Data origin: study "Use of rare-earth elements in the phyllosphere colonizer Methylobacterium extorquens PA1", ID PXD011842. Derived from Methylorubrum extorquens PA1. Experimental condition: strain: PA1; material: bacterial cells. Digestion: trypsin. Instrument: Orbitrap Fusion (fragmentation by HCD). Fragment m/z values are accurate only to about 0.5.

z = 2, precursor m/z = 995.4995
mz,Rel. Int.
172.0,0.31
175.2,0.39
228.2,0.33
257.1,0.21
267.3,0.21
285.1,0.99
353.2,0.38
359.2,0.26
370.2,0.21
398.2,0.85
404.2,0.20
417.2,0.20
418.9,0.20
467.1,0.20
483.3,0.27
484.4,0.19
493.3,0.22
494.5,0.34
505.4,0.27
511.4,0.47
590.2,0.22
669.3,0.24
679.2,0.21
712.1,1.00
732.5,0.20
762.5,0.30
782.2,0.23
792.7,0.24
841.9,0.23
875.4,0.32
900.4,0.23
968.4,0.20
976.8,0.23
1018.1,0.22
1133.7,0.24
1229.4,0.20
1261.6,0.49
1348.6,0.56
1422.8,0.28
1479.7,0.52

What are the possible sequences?
NGLLLMSQEELEQTTQR
Confidence: near certain
Close rivals: none

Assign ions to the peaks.
b3 285.1; b4 398.2; y11 1348.6; y12 1479.7; y10 1261.6; b5 511.4; y1 175.2; y7 875.4; b2 172.0; y6 762.5; y4 505.4; a5 483.3; y9 1133.7; b5-H2O 493.3; b3-H2O 267.3; a3 257.1; a4 370.2; y3 404.2; b9-H2O 968.4

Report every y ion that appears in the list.
y1, y3, y4, y6, y7, y9, y10, y11 and y12.

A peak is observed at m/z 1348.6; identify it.
Identity of m/z 1348.6: y11 - the last 11 residues (SQEELEQTTQR), charge 1+.

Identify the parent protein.
Hopanoid biosynthesis-associated RND transporter HpnN (BK022_15480, A0A1S1P2Q0), residues 114 to 130; number of other genes with the same peptide: 1.

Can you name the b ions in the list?
b2, b3, b4 and b5.